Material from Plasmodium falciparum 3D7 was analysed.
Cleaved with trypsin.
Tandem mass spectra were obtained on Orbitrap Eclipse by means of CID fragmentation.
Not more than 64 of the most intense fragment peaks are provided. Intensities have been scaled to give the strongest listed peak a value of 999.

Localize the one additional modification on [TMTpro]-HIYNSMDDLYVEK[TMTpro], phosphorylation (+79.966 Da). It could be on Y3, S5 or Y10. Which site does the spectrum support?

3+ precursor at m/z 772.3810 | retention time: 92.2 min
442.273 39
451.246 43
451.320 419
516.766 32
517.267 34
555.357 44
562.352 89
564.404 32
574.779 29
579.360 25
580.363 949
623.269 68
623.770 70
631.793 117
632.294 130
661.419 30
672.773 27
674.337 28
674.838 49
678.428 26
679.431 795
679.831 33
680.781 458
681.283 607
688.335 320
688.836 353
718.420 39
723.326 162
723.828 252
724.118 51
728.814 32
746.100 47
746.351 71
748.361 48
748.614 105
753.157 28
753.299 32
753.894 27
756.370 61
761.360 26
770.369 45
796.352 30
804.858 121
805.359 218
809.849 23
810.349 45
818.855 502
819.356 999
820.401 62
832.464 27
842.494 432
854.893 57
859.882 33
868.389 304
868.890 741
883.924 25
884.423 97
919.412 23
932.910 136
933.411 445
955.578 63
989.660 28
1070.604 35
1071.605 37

The location is S5: [TMTpro]-HIYNS[Phospho]MDDLYVEK[TMTpro]. Placement on S5 fits b_3 at 718.420 and b_4 at 832.464; placement on Y3 does not. b_7^2 at 623.269, b_8^2 at 680.781 and y_4 at 842.494 can be matched with the modification on S5, but not with it on Y10.

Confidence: 0.99
Ions assigned:
- y_1, 451.320
- y_2, 580.363
- y_3, 679.431
- y_4, 842.494
- y_5, 955.578
- y_6, 1070.604
- b_1, 442.273
- b_2, 555.357
- b_3, 718.420
- b_4, 832.464
- b_7^2, 623.269
- b_8^2, 680.781
- b_10^2, 818.855
- b_11^2, 868.389
- b_12^2, 932.910
- y_2-H2O, 562.352
- y_3-H2O, 661.419
- b_5-H3PO4^2, 451.246
- b_6-H3PO4^2, 516.766
- b_8-H3PO4^2, 631.793
- b_9-H3PO4^2, 688.335
- b_9-NH3^2, 728.814
- b_10-H2O^2, 809.849
- b_10-NH3^2, 810.349
- b_11-NH3^2, 859.882
- b_12-H3PO4^2, 883.924
- b_6-H3PO4^2 M+1, 517.267
- b_7^2 M+1, 623.770
- b_8-H3PO4^2 M+1, 632.294
- b_8^2 M+1, 681.283
- b_9-H3PO4^2 M+1, 688.836
- y_6 M+1, 1071.605